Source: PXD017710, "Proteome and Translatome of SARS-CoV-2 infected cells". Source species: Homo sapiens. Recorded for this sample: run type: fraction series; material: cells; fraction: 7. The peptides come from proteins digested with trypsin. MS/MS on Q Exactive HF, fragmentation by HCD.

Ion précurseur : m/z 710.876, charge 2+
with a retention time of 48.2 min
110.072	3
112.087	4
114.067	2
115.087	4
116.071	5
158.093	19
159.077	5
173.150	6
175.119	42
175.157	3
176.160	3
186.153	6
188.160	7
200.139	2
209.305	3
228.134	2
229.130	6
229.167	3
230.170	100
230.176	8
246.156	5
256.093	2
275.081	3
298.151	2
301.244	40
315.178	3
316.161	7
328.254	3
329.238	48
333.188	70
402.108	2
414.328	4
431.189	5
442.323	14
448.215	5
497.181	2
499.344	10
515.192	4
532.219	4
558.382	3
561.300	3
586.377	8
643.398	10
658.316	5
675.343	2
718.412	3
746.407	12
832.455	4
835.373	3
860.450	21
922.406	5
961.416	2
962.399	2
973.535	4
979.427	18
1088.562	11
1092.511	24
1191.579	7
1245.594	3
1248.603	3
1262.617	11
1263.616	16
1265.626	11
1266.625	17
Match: [+229.1629]-VIGSGCNLDSAR
Est. probability: 99%
Mods: a TMT 6/10/11-plex tag on the N-terminus
Share of listed intensity explained: 79%
Bond coverage: 11 of 11
Measured neutral mass: 1419.737 Da
Order not shown by the fragments: none
What each peak is: 175.119 = y1 +R, 246.156 = y2 +A, 333.188 = y3 +S, 448.215 = y4 +D, 561.300 = y5 +L, 675.343 = y6 +N, 835.373 = y8 +GC, 922.406 = y9 +S, 979.427 = y10 +G, 1092.511 = y11 +I, 329.238 = b1 +[+229.1629]-V, 442.323 = b2 +I, 499.344 = b3 +G, 586.377 = b4 +S, 643.398 = b5 +G, 746.407 = b6 +C, 860.450 = b7 +N, 973.535 = b8 +L, 1088.562 = b9 +D, 158.093 = y1-NH3, 229.130 = y2-NH3, 315.178 = y3-H2O, 316.161 = y3-NH3, 431.189 = y4-NH3, 658.316 = y6-NH3, 961.416 = y10-H2O, 962.399 = y10-NH3, 301.244 = a1, 414.328 = a2, 558.382 = a4, 718.412 = a6, 832.455 = a7, 159.077 = int. SA, 200.139 = int. NL-CO, 228.134 = int. NL, 275.081 = int. GCN, 112.087 = imm(R-NH3), 230.170 = cleaved tag